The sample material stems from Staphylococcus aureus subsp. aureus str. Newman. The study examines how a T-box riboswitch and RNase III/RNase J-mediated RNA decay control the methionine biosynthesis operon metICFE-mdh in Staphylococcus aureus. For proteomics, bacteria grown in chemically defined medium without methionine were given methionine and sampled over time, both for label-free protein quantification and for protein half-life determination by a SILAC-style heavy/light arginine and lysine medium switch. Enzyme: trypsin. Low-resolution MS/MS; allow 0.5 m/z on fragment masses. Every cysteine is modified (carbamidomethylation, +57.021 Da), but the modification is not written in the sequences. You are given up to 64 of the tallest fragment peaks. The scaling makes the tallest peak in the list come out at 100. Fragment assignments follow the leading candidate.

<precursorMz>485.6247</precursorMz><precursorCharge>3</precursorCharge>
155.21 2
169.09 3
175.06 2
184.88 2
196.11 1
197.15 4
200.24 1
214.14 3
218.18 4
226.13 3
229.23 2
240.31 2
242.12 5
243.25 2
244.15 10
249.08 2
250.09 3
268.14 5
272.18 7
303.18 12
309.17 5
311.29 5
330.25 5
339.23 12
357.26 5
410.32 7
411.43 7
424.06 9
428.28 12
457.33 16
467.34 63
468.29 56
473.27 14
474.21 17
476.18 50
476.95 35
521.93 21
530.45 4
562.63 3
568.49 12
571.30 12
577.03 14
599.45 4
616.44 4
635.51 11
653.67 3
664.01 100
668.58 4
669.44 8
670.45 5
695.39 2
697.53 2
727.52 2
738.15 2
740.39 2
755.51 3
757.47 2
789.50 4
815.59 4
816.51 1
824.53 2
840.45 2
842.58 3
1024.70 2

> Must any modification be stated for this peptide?
None to report.

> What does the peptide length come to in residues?
12 residues in total.

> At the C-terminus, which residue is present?
R, that is, arginine.

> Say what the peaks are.
y1 +R at 175.06, y2 +Q at 303.18, y6 at 789.50, y7++ +R at 473.27, y8++ +P at 521.93, y9++ +V at 571.30, y10++ +K at 635.51, y10+++ at 424.06, y11++ +G at 664.01, b10++ at 577.03, b2-NH3 at 169.09

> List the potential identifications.
1) KGKVPRPIFEQR, 99%